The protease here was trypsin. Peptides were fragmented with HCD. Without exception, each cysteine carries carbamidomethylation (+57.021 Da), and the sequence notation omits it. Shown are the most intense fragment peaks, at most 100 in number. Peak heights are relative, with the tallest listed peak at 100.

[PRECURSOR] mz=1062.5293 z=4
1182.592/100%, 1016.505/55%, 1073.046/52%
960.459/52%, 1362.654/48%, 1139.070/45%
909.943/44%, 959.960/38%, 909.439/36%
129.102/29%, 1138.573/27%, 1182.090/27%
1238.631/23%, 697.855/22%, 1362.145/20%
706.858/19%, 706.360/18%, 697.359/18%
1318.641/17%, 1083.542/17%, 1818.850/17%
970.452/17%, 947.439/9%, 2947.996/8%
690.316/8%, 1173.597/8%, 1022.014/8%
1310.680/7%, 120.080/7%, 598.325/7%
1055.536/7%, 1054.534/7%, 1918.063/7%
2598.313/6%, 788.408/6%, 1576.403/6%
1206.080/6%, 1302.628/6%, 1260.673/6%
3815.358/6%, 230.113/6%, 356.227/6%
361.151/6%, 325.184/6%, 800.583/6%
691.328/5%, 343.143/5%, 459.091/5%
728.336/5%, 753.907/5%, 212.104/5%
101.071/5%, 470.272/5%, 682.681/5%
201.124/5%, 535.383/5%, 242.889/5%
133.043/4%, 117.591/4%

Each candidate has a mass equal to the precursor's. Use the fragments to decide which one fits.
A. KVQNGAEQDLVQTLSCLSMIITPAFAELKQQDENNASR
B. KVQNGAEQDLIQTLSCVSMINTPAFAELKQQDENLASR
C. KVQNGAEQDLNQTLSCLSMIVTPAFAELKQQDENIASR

Chosen: A (KVQNGAEQDLVQTLSCLSMIITPAFAELKQQDENNASR). Totals of matched b and y ions: 22 for A, 11 for B and 6 for C.

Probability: 99%
Assigned peaks:
mz,ion
1182.592,b11
1016.505,y18++
1073.046,y19++
960.459,y17++ iso1
1362.654,y24++ iso1
1139.070,y20++ iso1
909.943,y16++ iso1
959.960,y17++
909.439,y16++
1138.573,y20++
1182.090,y21++
1238.631,y22++
697.855,b13-NH3++
1362.145,y24++
706.858,b13++ iso1
706.360,b13++
697.359,b13-H2O++
1318.641,y23++
1083.542,b10
970.452,b9
690.316,y6
1310.680,b12
120.080,imm F
598.325,b6
1055.536,y28+++
2598.313,b24
788.408,y21+++
1302.628,y11
230.113,QT internal
356.227,b3
361.151,LSC internal
343.143,LSC-H2O internal
753.907,b14-H2O++
212.104,QT-H2O internal
101.071,imm Q
470.272,b4
201.124,LS internal
133.043,imm C(cam)